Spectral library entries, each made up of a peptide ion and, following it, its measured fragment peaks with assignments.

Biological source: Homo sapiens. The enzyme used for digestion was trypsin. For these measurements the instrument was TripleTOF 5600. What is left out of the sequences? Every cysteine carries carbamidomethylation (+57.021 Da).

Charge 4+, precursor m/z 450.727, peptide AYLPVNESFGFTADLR
86.093 : 136
120.080 : 568 imm(F)
136.071 : 160
136.081 : 114
175.116 : 147 y1
197.127 : 159 PV internal
207.112 : 562 a2
217.092 : 112
235.108 : 501 b2
244.083 : 159
288.192 : 567
288.204 : 999 y2
311.175 : 135
348.191 : 159 b3
402.187 : 100
403.225 : 479 y3
440.213 : 145 PVNE internal
445.258 : 149
474.255 : 478
474.276 : 406 y4
520.234 : 95
549.298 : 136
573.277 : 119
575.297 : 293
575.320 : 375 y5
591.266 : 227
647.329 : 237
704.370 : 137 y6-18
722.384 : 213 y6
761.378 : 250
761.419 : 102
762.402 : 149
779.373 : 225
779.401 : 272 y7
779.420 : 238
784.364 : 141
784.394 : 193
786.383 : 98
926.480 : 102 y8
1013.495 : 112 y9
Confidence: confident, 99%